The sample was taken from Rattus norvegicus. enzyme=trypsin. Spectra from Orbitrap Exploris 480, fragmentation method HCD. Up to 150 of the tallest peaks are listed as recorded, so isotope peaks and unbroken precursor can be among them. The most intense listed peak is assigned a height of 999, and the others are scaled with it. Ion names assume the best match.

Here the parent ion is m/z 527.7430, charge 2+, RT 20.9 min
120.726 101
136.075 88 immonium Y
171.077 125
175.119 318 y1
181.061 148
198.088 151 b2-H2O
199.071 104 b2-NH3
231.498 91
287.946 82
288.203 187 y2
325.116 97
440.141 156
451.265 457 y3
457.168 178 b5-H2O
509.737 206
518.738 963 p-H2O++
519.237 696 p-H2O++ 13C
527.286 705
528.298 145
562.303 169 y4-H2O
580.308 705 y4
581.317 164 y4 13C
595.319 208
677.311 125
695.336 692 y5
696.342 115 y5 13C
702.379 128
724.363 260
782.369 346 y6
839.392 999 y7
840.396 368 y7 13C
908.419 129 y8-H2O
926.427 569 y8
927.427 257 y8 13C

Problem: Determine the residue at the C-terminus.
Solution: Arginine (R).

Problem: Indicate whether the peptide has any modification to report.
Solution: Modifications to report: none.

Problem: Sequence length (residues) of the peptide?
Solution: Its length is 9 residues.

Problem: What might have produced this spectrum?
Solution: QSGSDEYLR
Estimated probability: 99%

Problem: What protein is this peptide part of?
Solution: Spermatogenesis-associated protein 2 (Spata2, Q66HP6), residues 28 to 36.